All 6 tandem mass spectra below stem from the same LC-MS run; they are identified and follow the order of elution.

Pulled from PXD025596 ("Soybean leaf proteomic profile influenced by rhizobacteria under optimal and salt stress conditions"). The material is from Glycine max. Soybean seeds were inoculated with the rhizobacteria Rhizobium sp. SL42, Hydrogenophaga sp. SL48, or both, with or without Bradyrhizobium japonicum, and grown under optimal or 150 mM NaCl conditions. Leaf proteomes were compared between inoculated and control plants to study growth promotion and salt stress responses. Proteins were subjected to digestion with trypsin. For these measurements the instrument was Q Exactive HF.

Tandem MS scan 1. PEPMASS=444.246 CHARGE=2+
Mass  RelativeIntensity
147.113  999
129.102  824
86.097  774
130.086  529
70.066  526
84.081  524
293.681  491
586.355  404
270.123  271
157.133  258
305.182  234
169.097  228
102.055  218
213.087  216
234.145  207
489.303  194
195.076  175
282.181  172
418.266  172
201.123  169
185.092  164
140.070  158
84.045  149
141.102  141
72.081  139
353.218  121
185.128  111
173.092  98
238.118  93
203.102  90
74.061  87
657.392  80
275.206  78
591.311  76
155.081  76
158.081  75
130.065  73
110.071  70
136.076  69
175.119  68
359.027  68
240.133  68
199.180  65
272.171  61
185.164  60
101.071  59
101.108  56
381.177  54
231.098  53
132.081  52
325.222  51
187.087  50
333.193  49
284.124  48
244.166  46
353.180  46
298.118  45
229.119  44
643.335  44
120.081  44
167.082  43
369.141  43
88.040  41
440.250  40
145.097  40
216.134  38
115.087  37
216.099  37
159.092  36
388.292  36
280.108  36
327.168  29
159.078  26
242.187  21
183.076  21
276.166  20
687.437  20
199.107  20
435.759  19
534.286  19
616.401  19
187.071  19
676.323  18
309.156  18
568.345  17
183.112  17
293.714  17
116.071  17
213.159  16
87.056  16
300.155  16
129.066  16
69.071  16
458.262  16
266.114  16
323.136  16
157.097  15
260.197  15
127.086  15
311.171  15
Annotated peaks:
- 147.113: y1
- 234.145: y2
- 305.182: y3
- 418.266: y4
- 489.303: y5
- 586.355: y6
- 293.681: y6++
- 657.392: y7
- 231.098: b2
- 129.102: y1-H2O
- 130.086: y1-NH3
- 216.134: y2-H2O
- 201.123: y4-NH3++
- 568.345: y6-H2O
- 213.087: b2-H2O
- 284.124: b3-H2O
- 381.177: b4-H2O
- 102.055: a1
- 203.102: a2
- 141.102: int AP-CO
- 145.097: int TA-CO
- 155.081: int TA-H2O
- 157.133: int AL-CO
- 159.078: int AS
- 169.097: int AP
- 173.092: int TA
- 185.128: int AL
- 240.133: int APA
- 282.181: int PAL
- 353.218: int APAL
- 440.250: int PALAS
- 70.066: P immonium
- 74.061: T immonium
- 84.045: E-H2O immonium
- 84.081: K-NH3 immonium
- 86.097: L/I immonium
- 101.108: K immonium
Top hit: ETAPALASK
Probability correct: 0.99
Alternative assignments: none close

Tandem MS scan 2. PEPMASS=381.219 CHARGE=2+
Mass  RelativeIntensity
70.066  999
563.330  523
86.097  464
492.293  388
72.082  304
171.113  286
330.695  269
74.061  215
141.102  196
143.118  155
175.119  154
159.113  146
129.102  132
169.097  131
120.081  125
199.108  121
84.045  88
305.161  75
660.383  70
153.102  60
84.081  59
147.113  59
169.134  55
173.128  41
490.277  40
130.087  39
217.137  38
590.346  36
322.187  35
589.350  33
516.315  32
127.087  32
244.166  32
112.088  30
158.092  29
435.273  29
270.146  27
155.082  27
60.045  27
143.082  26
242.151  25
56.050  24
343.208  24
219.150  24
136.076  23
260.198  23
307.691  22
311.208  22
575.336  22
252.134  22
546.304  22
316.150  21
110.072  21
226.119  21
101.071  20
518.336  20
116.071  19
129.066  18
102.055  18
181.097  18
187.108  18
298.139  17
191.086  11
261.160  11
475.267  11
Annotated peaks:
- 175.119: y1
- 322.187: y2
- 435.273: y3
- 492.293: y4
- 563.330: y5
- 660.383: y6
- 330.695: y6++
- 199.108: b2
- 270.146: b3
- 158.092: y1-NH3
- 305.161: y2-NH3
- 475.267: y4-NH3
- 546.304: y5-NH3
- 181.097: b2-H2O
- 252.134: b3-H2O
- 74.061: a1
- 171.113: a2
- 242.151: a3
- 101.071: int AG-CO
- 129.066: int AG
- 141.102: int PA-CO
- 169.097: int PA
- 226.119: int PAG
- 261.160: int LF
- 70.066: P immonium
- 86.097: L/I immonium
- 112.088: R-NH3 immonium
- 120.081: F immonium
Top hit: TPAGLFR
Probability correct: 0.99
Alternative assignments: none close

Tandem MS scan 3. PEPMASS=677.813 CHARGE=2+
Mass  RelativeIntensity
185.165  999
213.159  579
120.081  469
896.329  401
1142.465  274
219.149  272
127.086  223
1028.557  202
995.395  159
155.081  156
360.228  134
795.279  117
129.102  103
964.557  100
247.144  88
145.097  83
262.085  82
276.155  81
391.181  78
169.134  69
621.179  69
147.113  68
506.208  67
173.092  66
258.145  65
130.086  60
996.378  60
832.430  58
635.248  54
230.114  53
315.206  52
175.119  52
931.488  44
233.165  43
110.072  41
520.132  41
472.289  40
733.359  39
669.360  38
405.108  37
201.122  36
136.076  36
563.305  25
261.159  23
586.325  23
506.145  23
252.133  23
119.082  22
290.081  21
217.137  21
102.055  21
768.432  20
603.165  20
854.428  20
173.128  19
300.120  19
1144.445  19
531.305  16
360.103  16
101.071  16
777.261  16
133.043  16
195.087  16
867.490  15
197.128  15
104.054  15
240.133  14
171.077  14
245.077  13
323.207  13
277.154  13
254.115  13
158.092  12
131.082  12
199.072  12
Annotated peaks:
- 147.113: y1
- 276.155: y2
- 391.181: y3
- 506.208: y4
- 635.248: y5
- 795.279: y6
- 896.329: y7
- 995.395: y8
- 1142.465: y9
- 213.159: b2
- 360.228: b3
- 129.102: y1-H2O
- 130.086: y1-NH3
- 258.145: y2-H2O
- 185.165: a2
- 173.128: int VT-CO
- 201.122: int VT
- 219.149: int FV-CO
- 233.165: int IF-CO
- 245.077: int ED
- 247.144: int FV
- 261.159: int IF
- 262.085: int TC(cam)
- 290.081: int C(cam)E
- 360.103: int EDD
- 405.108: int C(cam)ED
- 520.132: int C(cam)EDD
- 102.055: E immonium
- 120.081: F immonium
- 133.043: C(cam) immonium
Top hit: VIFVTC(cam)EDDEK
Probability correct: 0.99
Alternative assignments: none close

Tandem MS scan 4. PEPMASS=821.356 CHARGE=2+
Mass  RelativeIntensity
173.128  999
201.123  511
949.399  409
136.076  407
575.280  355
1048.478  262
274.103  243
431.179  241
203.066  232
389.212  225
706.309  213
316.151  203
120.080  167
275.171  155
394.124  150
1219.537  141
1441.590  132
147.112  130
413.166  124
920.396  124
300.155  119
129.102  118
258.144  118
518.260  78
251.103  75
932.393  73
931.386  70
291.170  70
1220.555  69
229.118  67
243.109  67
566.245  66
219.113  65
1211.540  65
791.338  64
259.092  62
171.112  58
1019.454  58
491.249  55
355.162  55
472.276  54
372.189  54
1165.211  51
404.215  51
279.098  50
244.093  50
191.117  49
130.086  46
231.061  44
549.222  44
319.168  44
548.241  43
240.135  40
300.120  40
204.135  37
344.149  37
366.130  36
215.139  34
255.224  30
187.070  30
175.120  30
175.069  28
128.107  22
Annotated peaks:
- 147.112: y1
- 275.171: y2
- 389.212: y3
- 518.260: y4
- 575.280: y5
- 706.309: y6
- 949.399: y8
- 1048.478: y9
- 1211.540: y10
- 1441.590: y12
- 201.123: b2
- 316.151: b3
- 431.179: b4
- 129.102: y1-H2O
- 130.086: y1-NH3
- 258.144: y2-NH3
- 372.189: y3-NH3
- 931.386: y8-H2O
- 932.393: y8-NH3
- 413.166: b4-H2O
- 173.128: a2
- 187.070: int GE
- 203.066: int DD-CO
- 229.118: int LD
- 231.061: int DD
- 243.109: int NQ
- 244.093: int EN
- 251.103: int DY-CO
- 279.098: int DY
- 394.124: int DDY
- 136.076: Y immonium
Top hit: SLDDYVENMGENQK
Probability correct: 0.99
Alternative assignments: none close

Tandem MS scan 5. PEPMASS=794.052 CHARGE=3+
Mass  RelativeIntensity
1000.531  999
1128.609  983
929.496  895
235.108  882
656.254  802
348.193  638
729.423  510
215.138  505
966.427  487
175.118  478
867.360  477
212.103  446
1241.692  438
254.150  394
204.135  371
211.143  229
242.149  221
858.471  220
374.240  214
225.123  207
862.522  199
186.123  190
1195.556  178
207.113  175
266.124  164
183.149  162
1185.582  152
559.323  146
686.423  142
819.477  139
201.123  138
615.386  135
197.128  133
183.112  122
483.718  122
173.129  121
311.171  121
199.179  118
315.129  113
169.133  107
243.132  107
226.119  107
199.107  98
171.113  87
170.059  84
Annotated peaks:
- 204.135: y2
- 374.240: y4
- 615.386: y6
- 686.423: y7
- 929.496: y9
- 1000.531: y10
- 266.124: b2
- 656.254: b6
- 867.360: b8
- 966.427: b9
- 483.718: b9++
- 186.123: y2-H2O
- 311.171: int PNV
- 315.129: int ANE
Top hit: HQSSTDPNVVEWANEALQGLGK
Probability correct: 0.90
Alternative assignments: none close

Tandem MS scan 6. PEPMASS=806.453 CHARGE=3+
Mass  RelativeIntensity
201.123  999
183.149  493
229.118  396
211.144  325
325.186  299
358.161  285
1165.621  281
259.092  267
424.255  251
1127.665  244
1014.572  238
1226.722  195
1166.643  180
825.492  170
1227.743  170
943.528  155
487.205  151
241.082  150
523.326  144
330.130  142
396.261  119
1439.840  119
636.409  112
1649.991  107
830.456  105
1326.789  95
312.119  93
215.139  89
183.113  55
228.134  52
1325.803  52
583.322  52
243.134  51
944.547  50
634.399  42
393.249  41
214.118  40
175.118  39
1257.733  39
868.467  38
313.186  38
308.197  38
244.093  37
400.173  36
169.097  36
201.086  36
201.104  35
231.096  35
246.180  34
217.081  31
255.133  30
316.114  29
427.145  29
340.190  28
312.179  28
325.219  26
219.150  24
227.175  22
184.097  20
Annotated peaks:
- 246.180: y2
- 393.249: y3
- 830.456: y7
- 943.528: y8
- 1014.572: y9
- 1127.665: y10
- 1226.722: y11
- 1325.803: y12
- 1439.840: y13
- 1649.991: y15
- 825.492: y15++
- 229.118: b2
- 358.161: b3
- 487.205: b4
- 201.123: a2
- 169.097: int AP
- 183.149: int PL-CO
- 201.086: int EA
- 211.144: int PL
- 214.118: int NV
- 215.139: int IE-CO
- 228.134: int IN
- 231.096: int EE-CO
- 241.082: int EE-H2O
- 243.134: int IE
- 259.092: int EE
- 308.197: int PLP
- 312.119: int EEA-H2O
- 313.186: int NVV
- 325.186: int PIN
- 330.130: int EEA
- 424.255: int PINV
- 523.326: int PINVV
- 636.409: int PINVVL
Top hit: DIEEAPLPINVVLAINHSVFVK
Probability correct: 0.99
Alternative assignments: none close